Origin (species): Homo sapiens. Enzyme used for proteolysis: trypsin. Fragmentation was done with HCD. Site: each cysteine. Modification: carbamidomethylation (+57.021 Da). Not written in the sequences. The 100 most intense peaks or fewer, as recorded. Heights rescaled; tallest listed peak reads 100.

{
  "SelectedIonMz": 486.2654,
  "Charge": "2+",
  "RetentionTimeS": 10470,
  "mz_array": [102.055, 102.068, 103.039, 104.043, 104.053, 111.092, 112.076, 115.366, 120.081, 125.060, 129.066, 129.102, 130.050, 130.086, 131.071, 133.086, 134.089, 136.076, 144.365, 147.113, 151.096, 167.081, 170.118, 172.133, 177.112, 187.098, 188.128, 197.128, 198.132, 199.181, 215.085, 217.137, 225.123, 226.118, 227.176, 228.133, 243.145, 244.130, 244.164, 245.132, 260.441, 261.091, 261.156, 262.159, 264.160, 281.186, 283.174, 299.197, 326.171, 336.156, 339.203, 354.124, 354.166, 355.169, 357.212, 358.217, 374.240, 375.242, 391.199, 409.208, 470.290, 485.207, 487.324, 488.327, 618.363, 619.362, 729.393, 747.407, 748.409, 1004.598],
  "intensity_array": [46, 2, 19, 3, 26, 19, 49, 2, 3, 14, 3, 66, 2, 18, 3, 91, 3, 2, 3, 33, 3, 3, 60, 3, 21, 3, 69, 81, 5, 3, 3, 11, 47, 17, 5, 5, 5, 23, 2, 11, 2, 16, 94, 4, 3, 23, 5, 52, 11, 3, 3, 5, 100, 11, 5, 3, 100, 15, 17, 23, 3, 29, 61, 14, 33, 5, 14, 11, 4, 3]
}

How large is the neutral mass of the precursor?
970.516 Da, obtained as 2 × (m/z − 1.00728).

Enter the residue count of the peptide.
A total of 8 residues.

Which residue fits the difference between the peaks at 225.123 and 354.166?
For a gap of 129.043, the match is glutamate (E), with residue mass 129.043.

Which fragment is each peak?
102.055 -> immonium E, 104.053 -> immonium M, 129.102 -> y1-H2O, 130.086 -> y1-NH3, 147.113 -> y1, 197.128 -> a2, 198.132 -> a2 isotope, 199.181 -> IL-CO internal, 217.137 -> MI-CO internal, 225.123 -> b2, 227.176 -> IL internal, 228.133 -> LN internal, 243.145 -> y2-H2O, 244.130 -> y2-NH3, 244.164 -> y4 2+, 245.132 -> MI internal, 261.091 -> EM internal, 261.156 -> y2, 262.159 -> y2 isotope, 326.171 -> a3, 336.156 -> b3-H2O, 354.166 -> b3, 355.169 -> b3 isotope, 357.212 -> y3-NH3, 358.217 -> MIL internal, 374.240 -> y3, 375.242 -> y3 isotope, 618.363 -> y5, 619.362 -> y5 isotope, 729.393 -> y6-H2O, 747.407 -> y6, 748.409 -> y6 isotope

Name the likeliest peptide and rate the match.
(-17.03)-QLEMILNK
Reliability: 99%

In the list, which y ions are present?
y1, y2, y3, y4, y5 and y6.

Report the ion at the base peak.
That's y3 at m/z 374.240, in other words the last 3 residues (LNK), charge 1+.

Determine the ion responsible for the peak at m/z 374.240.
The signal at m/z 374.240 corresponds to y3, namely the last 3 residues (LNK), charge 1+.

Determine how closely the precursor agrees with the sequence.
That is an error of +0.5 ppm, since the calculated m/z is 486.2652.